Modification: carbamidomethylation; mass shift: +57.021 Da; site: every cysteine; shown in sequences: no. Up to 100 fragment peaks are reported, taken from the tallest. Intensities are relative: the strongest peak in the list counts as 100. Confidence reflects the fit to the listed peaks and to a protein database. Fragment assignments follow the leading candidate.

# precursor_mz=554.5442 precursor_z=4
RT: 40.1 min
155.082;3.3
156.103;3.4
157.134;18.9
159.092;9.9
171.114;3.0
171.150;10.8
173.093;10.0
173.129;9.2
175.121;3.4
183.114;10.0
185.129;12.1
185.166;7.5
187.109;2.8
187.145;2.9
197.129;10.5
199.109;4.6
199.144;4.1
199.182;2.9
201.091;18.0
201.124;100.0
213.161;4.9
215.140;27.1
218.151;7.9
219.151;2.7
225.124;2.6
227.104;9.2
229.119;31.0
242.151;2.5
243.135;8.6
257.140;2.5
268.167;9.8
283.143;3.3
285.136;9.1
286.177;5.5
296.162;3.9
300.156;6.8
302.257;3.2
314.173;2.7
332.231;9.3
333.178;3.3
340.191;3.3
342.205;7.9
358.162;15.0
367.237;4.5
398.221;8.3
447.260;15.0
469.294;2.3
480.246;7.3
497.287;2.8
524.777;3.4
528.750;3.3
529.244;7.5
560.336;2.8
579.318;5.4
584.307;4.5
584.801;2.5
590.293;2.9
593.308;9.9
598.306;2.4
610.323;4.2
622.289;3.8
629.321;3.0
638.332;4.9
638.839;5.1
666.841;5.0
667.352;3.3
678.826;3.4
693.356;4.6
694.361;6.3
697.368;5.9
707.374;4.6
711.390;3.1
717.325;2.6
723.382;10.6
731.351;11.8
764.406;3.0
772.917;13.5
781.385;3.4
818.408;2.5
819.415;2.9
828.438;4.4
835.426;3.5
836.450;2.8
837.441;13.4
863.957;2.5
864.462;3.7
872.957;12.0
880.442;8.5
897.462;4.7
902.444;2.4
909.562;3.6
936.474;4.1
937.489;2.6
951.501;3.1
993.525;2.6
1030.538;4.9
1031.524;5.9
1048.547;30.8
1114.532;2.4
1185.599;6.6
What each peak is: y3 +GKK = 332.231, y4 +N(+0.98) = 447.260, y5 +I = 560.336, y7 +YN = 837.441, y8 +N = 951.501, y9 +P = 1048.547, y9 2+ = 524.777, y10 +H = 1185.599, y10 2+ = 593.308, y11 2+ +F = 666.841, y12 2+ +L = 723.382, y13 2+ +V = 772.917, y15 2+ +AE = 872.957, b2 +DL = 229.119, b3 +E = 358.162, b10 2+ = 584.307, y9-NH3 = 1031.524, y13-NH3 2+ = 764.406, y14-H2O 2+ = 828.438, y15-H2O 2+ = 863.957, a2 = 201.124, int IA-CO = 157.134, int IA = 185.129, int VL-CO = 185.166, int VL = 213.161, int LE-CO = 215.140, int LE-H2O = 225.124, int LE = 243.135, int FH-CO = 257.140, int FH = 285.136, int EIA-H2O = 296.162, int AEV = 300.156, int EIA = 314.173, int EVL = 342.205, int LFH = 398.221, int VLFH = 497.287, int PNYNIN(+0.98) = 717.325, y15-H2O 2+ iso1 = 864.462
Top candidate: DLEIAEVLFHPNYNIN(+0.98)GKK [98%]
Mods: deamidation on N16 | Calculated mass: 2214.1321 Da | Explained intensity: 58% | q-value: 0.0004 | Measured neutral mass: 2214.148 Da

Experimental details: Sample source (organism): Equus caballus. The study asks how the protein composition of airway mucus changes in equine asthma. Mucus was isolated from bronchoalveolar lavage fluid of healthy horses and of horses with mild to moderate or severe asthma, mostly in technical triplicate, and quantified by label-free proteomics. Sample details: material: airway mucus from bronchoalveolar lavage fluid; extract: Alcian Blue precipitated mucus pellet, FASP tryptic digest. Peptides were generated by digestion with trypsin. Run on Q Exactive HF, fragmented with HCD.